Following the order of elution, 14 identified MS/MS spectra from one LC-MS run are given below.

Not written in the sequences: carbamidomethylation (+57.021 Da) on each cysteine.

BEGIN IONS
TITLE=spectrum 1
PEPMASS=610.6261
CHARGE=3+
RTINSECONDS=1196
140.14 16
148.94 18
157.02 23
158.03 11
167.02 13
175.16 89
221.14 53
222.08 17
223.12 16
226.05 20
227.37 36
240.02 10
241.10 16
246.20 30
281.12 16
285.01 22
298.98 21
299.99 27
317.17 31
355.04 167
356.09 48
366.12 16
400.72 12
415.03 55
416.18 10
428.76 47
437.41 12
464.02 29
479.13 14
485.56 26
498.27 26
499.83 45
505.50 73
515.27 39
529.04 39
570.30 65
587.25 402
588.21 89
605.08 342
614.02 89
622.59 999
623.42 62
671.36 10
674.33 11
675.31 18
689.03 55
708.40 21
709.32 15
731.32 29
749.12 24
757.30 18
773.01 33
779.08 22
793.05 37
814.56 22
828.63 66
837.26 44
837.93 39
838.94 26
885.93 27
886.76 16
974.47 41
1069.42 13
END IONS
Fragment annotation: y1 (175.16); y2 (246.20); y3 (317.17); y7 (731.32); y9 (974.47); y11(2+) (622.59); y13(2+) (708.40); y14(2+) (773.01); b5 (587.25); b7(2+) (428.76); b12(2+) (689.03); b14(2+) (793.05); precursor-H2O(3+) (605.08); b5 M+1 (588.21)
Candidate sequences:
  REEGDLRENGGYHAAR, 99%
PTMs: none
Calculated mass: 1828.8565 Da
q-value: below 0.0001
Order not shown by the fragments: R1-E2, G4-D5, L6-R7, E8-N9, G10-Y12

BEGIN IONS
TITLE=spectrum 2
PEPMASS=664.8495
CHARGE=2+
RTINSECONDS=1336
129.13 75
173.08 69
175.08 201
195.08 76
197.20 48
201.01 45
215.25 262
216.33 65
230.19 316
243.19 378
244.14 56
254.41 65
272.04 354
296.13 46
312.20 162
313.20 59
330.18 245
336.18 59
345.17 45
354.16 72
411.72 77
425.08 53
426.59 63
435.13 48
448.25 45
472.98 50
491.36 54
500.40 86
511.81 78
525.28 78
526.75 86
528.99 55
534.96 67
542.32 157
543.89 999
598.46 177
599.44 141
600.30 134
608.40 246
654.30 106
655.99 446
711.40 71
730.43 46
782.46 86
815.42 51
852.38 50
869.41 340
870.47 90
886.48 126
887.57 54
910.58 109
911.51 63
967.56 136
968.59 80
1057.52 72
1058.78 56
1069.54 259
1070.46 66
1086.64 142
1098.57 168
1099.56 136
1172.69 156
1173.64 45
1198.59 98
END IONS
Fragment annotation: y1 (175.08); y2 (272.04); y4 (542.32); y5(2+) (336.18); y7 (886.48); y8(2+) (500.40); y9 (1086.64); y9(2+) (543.89); y10(2+) (608.40); b2 (243.19); b3 (330.18); b9 (1057.52); y4-NH3 (525.28); y5-NH3 (654.30); y6-NH3 (782.46); y7-NH3 (869.41); y9-NH3 (1069.54); y10-NH3 (1198.59); b3-H2O (312.20); a2 (215.25); precursor-H2O(2+) (655.99); y7-NH3 M+1 (870.47); y7 M+1 (887.57); y9-NH3 M+1 (1070.46)
Candidate sequences:
  IESLSQENRPR, 99%
PTMs: none
Calculated mass: 1327.6844 Da
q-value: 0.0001
Order not shown by the fragments: S5-Q6, N8-R9

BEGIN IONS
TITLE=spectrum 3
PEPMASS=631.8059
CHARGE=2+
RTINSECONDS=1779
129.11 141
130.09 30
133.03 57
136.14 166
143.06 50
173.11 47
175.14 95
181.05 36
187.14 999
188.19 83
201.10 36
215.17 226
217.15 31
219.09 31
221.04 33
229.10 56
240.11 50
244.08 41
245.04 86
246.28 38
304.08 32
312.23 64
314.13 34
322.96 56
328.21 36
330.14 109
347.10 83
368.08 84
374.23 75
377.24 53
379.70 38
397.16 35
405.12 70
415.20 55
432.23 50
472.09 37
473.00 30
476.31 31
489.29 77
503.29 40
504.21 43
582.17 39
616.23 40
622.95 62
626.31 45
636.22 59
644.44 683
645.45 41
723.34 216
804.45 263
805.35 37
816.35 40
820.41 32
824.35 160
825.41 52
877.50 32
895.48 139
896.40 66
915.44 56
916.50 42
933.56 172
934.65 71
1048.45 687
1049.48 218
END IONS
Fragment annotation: y1 (175.14); y3 (347.10); y6 (644.44); y7 (804.45); y8 (933.56); y9 (1048.45); b2 (215.17); b3 (330.14); y2-NH3 (229.10); y6-H2O (626.31); y8-H2O (915.44); b3-H2O (312.23); a2 (187.14); precursor-H2O(2+) (622.95); y6 M+1 (645.45); y7 M+1 (805.35); y8 M+1 (934.65); y9 M+1 (1049.48)
Candidate sequences:
  TIDECPTVTAR, 99%
PTMs: only the fixed ones
Calculated mass: 1261.5973 Da
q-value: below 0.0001
Order not shown by the fragments: T1-I2, P6-V8, T9-A10

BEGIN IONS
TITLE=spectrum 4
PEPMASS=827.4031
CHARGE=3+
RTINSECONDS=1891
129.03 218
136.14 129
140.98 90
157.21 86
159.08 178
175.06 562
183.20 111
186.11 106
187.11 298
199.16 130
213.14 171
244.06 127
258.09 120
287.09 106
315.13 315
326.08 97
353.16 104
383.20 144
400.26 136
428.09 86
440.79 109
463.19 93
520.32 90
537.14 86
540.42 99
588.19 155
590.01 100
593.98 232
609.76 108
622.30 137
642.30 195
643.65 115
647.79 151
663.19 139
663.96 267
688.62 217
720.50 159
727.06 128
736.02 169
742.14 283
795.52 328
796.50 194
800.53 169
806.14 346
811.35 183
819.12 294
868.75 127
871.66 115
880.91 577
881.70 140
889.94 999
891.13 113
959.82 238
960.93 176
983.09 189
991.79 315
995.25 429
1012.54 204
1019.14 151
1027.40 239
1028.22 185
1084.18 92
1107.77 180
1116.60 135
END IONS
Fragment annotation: y1 (175.06); y4 (588.19); y11(2+) (663.96); y17(2+) (991.79); y18(2+) (1027.40); b2 (187.11); b3 (258.09); b4 (315.13); b5 (428.09); b9 (800.53); a2 (159.08)
Candidate sequences:
  GEAGIAGM[Oxidation]PPEQAGPLREDEQRR, 90%
PTMs: oxidation on M8
Calculated mass: 2479.1874 Da
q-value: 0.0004
Order not shown by the fragments: G1-E2, G7-P9, P10-Q12, A13-D19, E20-R22

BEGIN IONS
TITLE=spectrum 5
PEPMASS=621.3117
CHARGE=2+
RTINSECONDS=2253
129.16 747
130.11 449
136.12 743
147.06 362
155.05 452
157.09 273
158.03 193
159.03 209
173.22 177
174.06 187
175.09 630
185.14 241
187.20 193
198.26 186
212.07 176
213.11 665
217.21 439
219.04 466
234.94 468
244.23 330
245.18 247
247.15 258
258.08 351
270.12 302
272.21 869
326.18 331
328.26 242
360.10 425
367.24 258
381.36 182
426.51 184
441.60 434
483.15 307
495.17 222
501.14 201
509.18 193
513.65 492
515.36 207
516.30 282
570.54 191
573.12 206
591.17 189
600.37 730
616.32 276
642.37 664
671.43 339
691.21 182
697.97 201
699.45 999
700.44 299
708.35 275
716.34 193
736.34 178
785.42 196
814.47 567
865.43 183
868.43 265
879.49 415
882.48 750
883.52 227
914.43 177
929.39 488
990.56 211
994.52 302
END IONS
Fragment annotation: y1 (147.06); y5 (600.37); y6 (671.43); y7 (785.42); y8 (882.48); b2 (245.18); b3 (360.10); b6 (642.37); b8 (868.43); y1-H2O (129.16); y8-NH3 (865.43); a2 (217.21); y8 M+1 (883.52)
Candidate sequences:
  FPDPNAPEVQK, 98%
PTMs: none
Calculated mass: 1240.6088 Da
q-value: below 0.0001
Order not shown by the fragments: F1-P2, P7-E8, V9-Q10

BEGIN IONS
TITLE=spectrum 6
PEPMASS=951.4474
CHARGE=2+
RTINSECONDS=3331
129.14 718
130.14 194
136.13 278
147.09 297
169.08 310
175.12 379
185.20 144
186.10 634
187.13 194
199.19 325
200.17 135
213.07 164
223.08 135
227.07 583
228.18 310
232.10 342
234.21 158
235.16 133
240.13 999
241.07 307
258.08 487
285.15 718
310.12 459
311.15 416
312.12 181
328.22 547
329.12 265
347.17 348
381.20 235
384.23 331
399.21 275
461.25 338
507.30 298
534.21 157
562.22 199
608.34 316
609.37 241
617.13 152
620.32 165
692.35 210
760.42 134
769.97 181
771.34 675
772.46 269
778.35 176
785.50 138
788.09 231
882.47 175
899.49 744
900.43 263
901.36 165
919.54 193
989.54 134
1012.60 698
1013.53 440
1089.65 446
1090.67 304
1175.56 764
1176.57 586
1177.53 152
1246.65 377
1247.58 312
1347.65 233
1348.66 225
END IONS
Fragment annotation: y1 (175.12); y5 (507.30); y6 (608.34); y7 (771.34); y8 (899.49); y9 (1012.60); y10 (1175.56); y11 (1246.65); y12 (1347.65); b2 (258.08); b3 (329.12); y8-NH3 (882.47); y14-H2O(2+) (778.35); b2-H2O (240.13); imm(Y) (136.13); y7 M+1 (772.46); y8 M+1 (900.43); y9 M+1 (1013.53); y10 M+1 (1176.57); y11 M+1 (1247.58); y12 M+1 (1348.66)
Candidate sequences:
  EQAPETAYLQYTSGSTR, 99%
PTMs: none
Calculated mass: 1900.8803 Da
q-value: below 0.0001
Order not shown by the fragments: E1-Q2, P4-E5, S13-T16

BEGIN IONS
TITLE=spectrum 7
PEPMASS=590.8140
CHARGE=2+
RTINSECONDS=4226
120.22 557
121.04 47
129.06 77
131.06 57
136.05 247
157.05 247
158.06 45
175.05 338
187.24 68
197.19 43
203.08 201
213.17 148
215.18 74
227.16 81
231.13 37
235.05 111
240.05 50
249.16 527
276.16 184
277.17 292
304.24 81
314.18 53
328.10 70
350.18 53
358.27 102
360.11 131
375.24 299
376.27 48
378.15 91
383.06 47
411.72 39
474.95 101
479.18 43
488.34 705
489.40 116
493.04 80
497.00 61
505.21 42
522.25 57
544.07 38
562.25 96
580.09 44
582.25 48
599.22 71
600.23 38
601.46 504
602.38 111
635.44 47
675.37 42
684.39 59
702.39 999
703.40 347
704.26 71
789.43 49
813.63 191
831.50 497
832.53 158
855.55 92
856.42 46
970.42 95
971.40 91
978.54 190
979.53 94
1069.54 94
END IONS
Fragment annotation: y2 (276.16); y3 (375.24); y4 (488.34); y5 (601.46); y6 (702.39); y7 (831.50); y8 (978.54); b2 (203.08); b3 (350.18); b4 (479.18); b5 (580.09); y1-H2O (157.05); y3-NH3 (358.27); y6-H2O (684.39); b5-H2O (562.25); b6-H2O (675.37); a2 or y1 (175.05); imm(F) (120.22); y3 M+1 (376.27); y4 M+1 (489.40); y5 M+1 (602.38); y6 M+1 (703.40); y7 M+1 (832.53); y8 M+1 (979.53)
Candidate sequences:
  SDFETILVTR, 99%
PTMs: none
Calculated mass: 1179.6136 Da
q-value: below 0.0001
Order not shown by the fragments: S1-D2, T9-R10

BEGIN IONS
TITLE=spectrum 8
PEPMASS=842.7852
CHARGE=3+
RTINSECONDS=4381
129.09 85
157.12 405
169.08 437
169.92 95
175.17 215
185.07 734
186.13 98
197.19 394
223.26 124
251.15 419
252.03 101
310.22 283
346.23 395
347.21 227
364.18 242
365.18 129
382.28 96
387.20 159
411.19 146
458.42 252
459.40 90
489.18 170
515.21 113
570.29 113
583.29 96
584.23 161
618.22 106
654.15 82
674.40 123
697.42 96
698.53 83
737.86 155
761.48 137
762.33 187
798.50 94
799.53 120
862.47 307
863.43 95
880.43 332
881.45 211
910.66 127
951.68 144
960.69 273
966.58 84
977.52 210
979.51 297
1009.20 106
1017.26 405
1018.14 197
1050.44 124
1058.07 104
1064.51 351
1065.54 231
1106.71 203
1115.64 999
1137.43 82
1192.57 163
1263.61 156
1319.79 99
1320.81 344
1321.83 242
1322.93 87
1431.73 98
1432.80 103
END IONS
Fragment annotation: y1 (175.17); y3 (387.20); y4 (458.42); y6 (674.40); y7 (761.48); y8 (862.47); y9 (977.52); y10 (1064.51); y11 (1192.57); y12 (1263.61); y14 (1431.73); y19(2+) (960.69); y20(2+) (1017.26); b2 (185.07); b9 (880.43); a2 or y1-H2O (157.12); y4 M+1 (459.40); y8 M+1 (863.43); y10 M+1 (1065.54); y14 M+1 (1432.80)
Candidate sequences:
  ALLPVLTGDKSPAAQSDTSTDALVR, 99%
PTMs: none
Calculated mass: 2525.3337 Da
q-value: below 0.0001
Order not shown by the fragments: A1-L2, L3-V5, T7-D9, K10-S11, P12-A13, T20-D21, L23-V24

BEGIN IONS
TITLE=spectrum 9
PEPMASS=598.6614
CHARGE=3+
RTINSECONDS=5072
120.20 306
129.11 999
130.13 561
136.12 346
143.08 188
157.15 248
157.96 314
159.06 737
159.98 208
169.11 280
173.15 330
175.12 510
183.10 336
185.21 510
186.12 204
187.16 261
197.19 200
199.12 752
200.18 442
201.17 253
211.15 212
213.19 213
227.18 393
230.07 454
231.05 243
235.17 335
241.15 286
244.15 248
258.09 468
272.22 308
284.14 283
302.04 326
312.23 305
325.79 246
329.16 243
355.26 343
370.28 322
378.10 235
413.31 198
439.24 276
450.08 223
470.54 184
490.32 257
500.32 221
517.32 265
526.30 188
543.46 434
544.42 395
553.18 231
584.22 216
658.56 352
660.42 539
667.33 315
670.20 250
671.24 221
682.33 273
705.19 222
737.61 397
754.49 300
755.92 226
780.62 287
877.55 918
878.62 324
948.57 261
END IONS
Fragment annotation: y3 (355.26); y6 (667.33); y8 (877.55); y8(2+) (439.24); y9 (948.57); b2 (258.09); b3 (329.16); y1-H2O (129.11); b5-H2O (553.18); a2 (230.07); y7 or b15-NH3(2+) (780.62); imm(F) (120.20); imm(W) (159.06); y8 M+1 (878.62)
Candidate sequences:
  WAAEIAGFAPLALQHAK, 90%
PTMs: none
Calculated mass: 1792.9624 Da
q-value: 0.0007
Order not shown by the fragments: W1-A2, E4-F8, P10-L11, A12-Q14, H15-K17

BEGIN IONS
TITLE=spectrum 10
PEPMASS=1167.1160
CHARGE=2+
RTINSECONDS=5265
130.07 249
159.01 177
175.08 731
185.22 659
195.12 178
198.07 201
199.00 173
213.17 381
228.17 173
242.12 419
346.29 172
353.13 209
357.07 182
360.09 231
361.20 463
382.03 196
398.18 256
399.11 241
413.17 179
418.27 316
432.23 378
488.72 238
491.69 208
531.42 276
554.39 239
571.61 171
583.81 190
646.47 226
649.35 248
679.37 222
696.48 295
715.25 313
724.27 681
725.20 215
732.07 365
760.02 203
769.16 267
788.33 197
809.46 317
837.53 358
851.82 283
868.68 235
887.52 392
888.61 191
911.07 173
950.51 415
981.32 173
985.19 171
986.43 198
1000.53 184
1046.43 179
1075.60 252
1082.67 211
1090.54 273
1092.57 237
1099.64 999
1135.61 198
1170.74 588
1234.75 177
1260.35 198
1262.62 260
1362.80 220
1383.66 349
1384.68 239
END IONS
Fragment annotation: y1 (175.08); y2 (361.20); y3 (418.27); y5 (646.47); y8 (887.52); y10 (1099.64); y11 (1170.74); y13 (1383.66); b2 (185.22); b7 (724.27); b8 (837.53); b9 (950.51); b12 (1234.75); y10-NH3 (1082.67); b4-H2O (353.13); b10-H2O (1046.43); a7 (696.48); a8 (809.46); imm(W) (159.01); b7 M+1 (725.20); y8 M+1 (888.61); y13 M+1 (1384.68)
Candidate sequences:
  LAVSTDHLINVAPDAAVVEGWR, 99%
PTMs: none
Calculated mass: 2332.2175 Da
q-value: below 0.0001
Order not shown by the fragments: L1-A2, V3-H7, N10-V11, P13-D14, A15-V17, V18-E19

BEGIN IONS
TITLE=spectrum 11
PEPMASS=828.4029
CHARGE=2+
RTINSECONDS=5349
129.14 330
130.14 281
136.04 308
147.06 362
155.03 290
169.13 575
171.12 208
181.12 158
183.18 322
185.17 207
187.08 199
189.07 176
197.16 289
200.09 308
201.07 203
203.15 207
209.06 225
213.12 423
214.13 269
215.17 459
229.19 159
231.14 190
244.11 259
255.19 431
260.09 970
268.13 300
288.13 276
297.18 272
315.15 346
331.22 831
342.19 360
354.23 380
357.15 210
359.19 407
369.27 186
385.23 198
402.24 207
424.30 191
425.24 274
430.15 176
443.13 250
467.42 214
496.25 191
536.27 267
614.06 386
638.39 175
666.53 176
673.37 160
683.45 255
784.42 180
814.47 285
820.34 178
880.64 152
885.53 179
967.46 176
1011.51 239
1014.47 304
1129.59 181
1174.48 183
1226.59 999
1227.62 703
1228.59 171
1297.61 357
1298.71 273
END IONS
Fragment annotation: y1 (147.06); y4 (536.27); y5 (683.45); y6 (784.42); y7 (885.53); y7(2+) (443.13); y8 (1014.47); y9 (1129.59); y10 (1226.59); y10(2+) (614.06); y11 (1297.61); b2 (129.14); b4 (359.19); b5 (430.15); a5 (402.24); b3 or y2 (260.09); y10 M+1 (1227.62); y11 M+1 (1298.71)
Candidate sequences:
  AGMVAPDETTFEFLK, 99%
PTMs: none
Calculated mass: 1654.7913 Da
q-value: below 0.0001
Order not shown by the fragments: A1-G2, M3-V4, E12-L14

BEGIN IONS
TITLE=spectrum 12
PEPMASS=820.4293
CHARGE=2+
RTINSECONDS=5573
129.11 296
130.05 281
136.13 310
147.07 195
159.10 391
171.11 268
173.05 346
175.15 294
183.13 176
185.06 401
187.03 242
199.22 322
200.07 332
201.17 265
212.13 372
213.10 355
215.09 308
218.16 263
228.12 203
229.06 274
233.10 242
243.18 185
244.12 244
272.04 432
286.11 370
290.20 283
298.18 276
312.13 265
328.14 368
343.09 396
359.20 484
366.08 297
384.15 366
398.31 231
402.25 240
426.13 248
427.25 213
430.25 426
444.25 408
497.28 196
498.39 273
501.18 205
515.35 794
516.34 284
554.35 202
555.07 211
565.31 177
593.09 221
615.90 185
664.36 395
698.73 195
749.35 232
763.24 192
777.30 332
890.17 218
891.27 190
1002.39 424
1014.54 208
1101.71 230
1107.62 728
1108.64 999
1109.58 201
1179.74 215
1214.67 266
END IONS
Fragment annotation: y1 (147.07); y2 (218.16); y4 (444.25); y5 (515.35); y7 (749.35); y10 (1107.62); y10(2+) (554.35); b2 (159.10); b3 (290.20); y1-H2O (129.11); y2-H2O (200.07); y5-H2O (497.28); y5-NH3 (498.39); b3-H2O (272.04); imm(Y) (136.13); y5 M+1 (516.34)
Candidate sequences:
  GTMTAAPNFAYALLAK, 99%
PTMs: none
Calculated mass: 1638.8440 Da
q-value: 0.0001
Order not shown by the fragments: G1-T2, T4-A6, P7-F9, A10-Y11

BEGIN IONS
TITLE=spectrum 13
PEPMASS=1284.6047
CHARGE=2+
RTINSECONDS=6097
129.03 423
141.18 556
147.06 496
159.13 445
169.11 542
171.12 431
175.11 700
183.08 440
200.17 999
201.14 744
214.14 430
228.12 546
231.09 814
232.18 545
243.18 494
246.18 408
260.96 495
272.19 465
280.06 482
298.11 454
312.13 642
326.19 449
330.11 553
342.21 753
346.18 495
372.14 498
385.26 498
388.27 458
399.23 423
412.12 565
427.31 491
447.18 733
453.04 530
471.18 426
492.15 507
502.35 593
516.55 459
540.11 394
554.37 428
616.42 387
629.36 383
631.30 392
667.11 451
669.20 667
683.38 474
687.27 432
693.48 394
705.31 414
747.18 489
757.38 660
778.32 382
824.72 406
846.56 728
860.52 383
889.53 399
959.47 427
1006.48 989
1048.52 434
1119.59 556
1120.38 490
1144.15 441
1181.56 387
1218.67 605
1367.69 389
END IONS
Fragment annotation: y1 (147.06); y4 (502.35); y5 (631.30); y8 (846.56); y9 (1006.48); y10 (1119.59); y11 (1218.67); b6 (705.31); b4-H2O (471.18); b6-H2O (687.27); a2 (231.09)
Candidate sequences:
  EETETDLFGEQAVLCGGTEELIK, 90%
PTMs: only the fixed ones
Calculated mass: 2567.1949 Da
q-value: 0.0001
Order not shown by the fragments: E1-D6, L7-A12, G16-T18, E20-I22

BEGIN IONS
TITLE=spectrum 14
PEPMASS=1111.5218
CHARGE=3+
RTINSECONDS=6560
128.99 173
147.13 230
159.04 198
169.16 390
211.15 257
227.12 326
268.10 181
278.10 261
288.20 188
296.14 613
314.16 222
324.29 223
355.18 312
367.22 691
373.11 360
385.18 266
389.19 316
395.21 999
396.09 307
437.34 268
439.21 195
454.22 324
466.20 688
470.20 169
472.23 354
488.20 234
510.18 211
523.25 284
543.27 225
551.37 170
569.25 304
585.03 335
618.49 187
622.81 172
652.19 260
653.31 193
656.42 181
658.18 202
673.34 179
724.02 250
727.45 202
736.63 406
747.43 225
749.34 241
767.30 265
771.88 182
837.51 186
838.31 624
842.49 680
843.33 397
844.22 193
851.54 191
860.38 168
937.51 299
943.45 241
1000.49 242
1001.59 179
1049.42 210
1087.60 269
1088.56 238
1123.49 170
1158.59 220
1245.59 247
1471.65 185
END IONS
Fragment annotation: y1 (147.13); y3 (389.19); y4 (488.20); y7 (842.49); y8 (943.45); y8(2+) (472.23); y9 (1000.49); y10 (1087.60); y11 (1158.59); y12 (1245.59); y15(2+) (771.88); b3-NH3 (296.14); b4-NH3 (395.21); b5-NH3 (466.20); b6-NH3 (523.25); b8-NH3 (767.30); b9-H2O (837.51); b9-NH3 (838.31); b10-NH3 (937.51); y14(2+) or b15(2+) (736.63); b23(2+) or b12-NH3 (1123.49); y14 or b15 (1471.65); b4-NH3 M+1 (396.09); y7 M+1 (843.33); y9 M+1 (1001.59)
Candidate sequences:
  QSPVAGEDAVDAMLSTMSAPESASGTPEQVIEK, 90%
PTMs: none
Calculated mass: 3331.5436 Da
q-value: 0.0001
Order not shown by the fragments: Q1-S18, A19-E21, P27-Q29, I31-E32

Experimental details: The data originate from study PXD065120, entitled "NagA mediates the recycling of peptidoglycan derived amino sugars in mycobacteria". The sample was obtained from Mycolicibacterium smegmatis. Sample details: material: whole cells; medium: Middlebrook 7H9; time: mid-exponential phase (OD600 0.8); genotype: nagA deletion mutant. Proteins were cut into peptides with trypsin. The data come from Orbitrap Fusion. Expect fragment mass errors of up to 0.5 m/z.